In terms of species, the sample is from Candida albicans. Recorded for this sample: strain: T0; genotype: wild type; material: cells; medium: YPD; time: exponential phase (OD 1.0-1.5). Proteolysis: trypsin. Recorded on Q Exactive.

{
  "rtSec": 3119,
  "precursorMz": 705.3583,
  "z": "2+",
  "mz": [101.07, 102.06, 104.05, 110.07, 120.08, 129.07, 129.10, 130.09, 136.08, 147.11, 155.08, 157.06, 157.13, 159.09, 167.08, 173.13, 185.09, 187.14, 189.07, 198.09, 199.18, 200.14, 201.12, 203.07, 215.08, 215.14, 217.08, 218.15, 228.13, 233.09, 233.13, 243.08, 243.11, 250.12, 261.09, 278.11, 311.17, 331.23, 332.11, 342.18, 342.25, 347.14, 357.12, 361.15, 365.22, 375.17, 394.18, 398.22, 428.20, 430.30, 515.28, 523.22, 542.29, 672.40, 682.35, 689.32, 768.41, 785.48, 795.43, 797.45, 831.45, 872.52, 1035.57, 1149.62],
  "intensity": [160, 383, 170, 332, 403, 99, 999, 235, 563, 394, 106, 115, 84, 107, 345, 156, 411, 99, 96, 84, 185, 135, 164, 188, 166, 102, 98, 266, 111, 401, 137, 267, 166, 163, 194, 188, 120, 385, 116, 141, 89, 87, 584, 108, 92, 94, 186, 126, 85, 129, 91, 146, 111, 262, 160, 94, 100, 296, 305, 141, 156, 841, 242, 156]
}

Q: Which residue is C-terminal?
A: Lysine, symbol K.

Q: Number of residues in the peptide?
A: 12 residues.

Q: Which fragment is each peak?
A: 147.11 is y1, 218.15 is y2, 331.23 is y3, 430.30 is y4, 672.40 is y6, 785.48 is y7, 872.52 is y8, 1035.57 is y9, 1149.62 is y10, 261.09 is b2, 129.10 is y1-H2O, 130.09 is y1-NH3, 200.14 is y2-H2O, 201.12 is y2-NH3, 243.08 is b2-H2O, 357.12 is b3-H2O, 102.06 is a1, 233.09 is a2, 347.14 is a3, 228.13 is int(LN), 243.11 is int(NQ), 250.12 is int(NY-CO), 278.11 is int(NY), 342.18 is int(NQV), 101.07 is imm. Q, 104.05 is imm. M, 136.08 is imm. Y

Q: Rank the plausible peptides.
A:
#1 EMNYSLNQVLAK	0.99

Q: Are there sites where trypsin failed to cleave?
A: Missed sites: 0.